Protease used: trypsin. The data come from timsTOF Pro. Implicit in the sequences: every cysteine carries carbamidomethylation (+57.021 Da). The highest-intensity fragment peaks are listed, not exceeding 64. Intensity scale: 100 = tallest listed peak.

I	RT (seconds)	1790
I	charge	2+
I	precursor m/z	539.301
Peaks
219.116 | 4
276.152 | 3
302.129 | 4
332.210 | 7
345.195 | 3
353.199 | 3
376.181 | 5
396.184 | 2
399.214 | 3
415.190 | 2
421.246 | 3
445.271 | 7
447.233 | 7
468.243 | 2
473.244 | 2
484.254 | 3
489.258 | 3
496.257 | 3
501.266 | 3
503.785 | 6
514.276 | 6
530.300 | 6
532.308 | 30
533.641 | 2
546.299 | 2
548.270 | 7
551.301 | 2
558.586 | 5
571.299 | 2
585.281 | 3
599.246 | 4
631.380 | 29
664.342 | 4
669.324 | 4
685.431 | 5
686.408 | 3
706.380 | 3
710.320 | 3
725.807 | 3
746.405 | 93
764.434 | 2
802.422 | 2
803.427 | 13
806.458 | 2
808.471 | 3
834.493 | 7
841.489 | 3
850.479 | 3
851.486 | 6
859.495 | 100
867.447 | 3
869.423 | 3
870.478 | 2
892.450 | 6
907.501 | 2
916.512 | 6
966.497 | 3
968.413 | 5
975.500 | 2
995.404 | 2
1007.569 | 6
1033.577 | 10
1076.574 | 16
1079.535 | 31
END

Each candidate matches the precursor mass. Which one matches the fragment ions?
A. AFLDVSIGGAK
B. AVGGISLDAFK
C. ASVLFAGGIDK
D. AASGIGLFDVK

A: AFLDVSIGGAK.

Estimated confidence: secure, 99%
Assigned peaks: 219.116: b2; 421.246: y9-H2O^2+; 445.271: y5; 503.785: y10^2+; 530.300: p-H2O^2+; 532.308: y6; 546.299: b5; 631.380: y7; 746.405: b7; 803.427: b8; 841.489: y9-H2O; 859.495: y9